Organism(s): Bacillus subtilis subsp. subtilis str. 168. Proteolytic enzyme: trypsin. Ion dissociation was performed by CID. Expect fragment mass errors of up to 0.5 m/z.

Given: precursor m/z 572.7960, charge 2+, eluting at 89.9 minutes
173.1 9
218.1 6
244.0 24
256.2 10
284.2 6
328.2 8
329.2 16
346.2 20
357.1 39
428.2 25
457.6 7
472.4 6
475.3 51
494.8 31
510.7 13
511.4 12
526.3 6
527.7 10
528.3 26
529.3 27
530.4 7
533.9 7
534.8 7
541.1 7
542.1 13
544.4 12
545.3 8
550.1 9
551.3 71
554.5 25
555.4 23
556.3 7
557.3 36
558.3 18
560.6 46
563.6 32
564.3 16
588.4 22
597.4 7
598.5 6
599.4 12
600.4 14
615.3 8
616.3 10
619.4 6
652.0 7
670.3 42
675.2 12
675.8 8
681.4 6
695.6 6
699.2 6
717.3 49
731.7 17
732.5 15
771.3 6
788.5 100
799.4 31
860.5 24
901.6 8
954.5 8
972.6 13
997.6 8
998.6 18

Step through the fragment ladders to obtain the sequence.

The precursor's neutral mass is 1143.577 Da, given m/z 572.7960 and charge 2+.

y ions: C-terminus first, starting mass water plus a proton (19.018):
y2 218.1: +199.1 = a gap that could be A + K/Q
y3 346.2: +128.1 = K/Q
y4 475.3: +129.1 = E
y5 588.4: +113.1 = L/I
y6 717.3: +128.9 = E
y7 788.5: +71.2 = A
y8 901.6: +113.1 = L/I
y9 972.6: +71.0 = A
Spacing between the final y ion and MH+: 172.0 = a gap that could be A + T, or D + G

We read the b series from the N-terminus, starting from a proton (1.007):
b(n) 173.1: +172.1 = a gap that could be A + T, or D + G
b(n) 244.0: +70.9 = A
b(n) 357.1: +113.1 = L/I
b(n) 428.2: +71.1 = A
b(n) 557.3: +129.1 = E
b(n) 670.3: +113.0 = L/I
b(n) 799.4: +129.1 = E
b(n) 998.6: +199.2 = a gap that could be A + K/Q
Remainder from the last b ion to MH+ minus water: 128.0 = K/Q

Given the precursor mass, the b ion at 998.6 and the y ion at 218.1 break bonds that are 71.1 apart: A

What the steps support is [gap 172.1]ALAELE(K/Q)A(K/Q); they leave the rest open. Leu and Ile weigh the same, so both are written L.

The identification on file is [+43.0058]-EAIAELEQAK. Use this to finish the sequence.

[+43.0058]-E accounts for the 172.1 gap (calc. 172.048).
Calculated mass 1143.577 Da; observed 1143.577 Da.

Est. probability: 90%
Peak annotations: 173.1: b1, 218.1: y2, 244.0: b2, 328.2: y3-H2O, 329.2: a3 or y3-NH3, 346.2: y3, 357.1: b3, 428.2: b4, 475.3: y4, 557.3: b5, 563.6: parent-H2O^2+, 588.4: y5, 670.3: b6, 717.3: y6, 788.5: y7, 799.4: b7, 901.6: y8, 954.5: y9-H2O, 972.6: y9, 998.6: b9